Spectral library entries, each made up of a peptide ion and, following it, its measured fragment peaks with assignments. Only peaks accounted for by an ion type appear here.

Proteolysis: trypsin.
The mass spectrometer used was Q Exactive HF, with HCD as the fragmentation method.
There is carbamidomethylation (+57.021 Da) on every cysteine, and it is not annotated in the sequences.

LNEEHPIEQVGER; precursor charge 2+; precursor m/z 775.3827
110.071  12 immonium H, 175.118  6 y1, 211.107  3 b2-17, 228.133  6 b2, 249.095  2 internal-EH-18
267.107  3 internal-EH, 357.176  4 b3, 361.179  5 y3, 373.135  2 internal-NEE, 464.245  5 y8^2
523.776  2 y9-18^2, 532.777  17 y9^2, 588.304  8 y5, 595.280  19 a5, 597.295  4 y10^2
623.276  26 b5, 652.807  4 y11-18^2, 661.816  7 y11^2, 717.345  8 y6, 718.840  12 y12^2
766.367  7 precursor-18^2, 766.872  16 precursor-17^2, 830.431  5 y7, 927.487  100 y8, 962.448  3 b8
1064.545  13 y9, 1189.594  4 b10, 1193.585  3 y10, 1322.632  2 y11
Confidence: 99%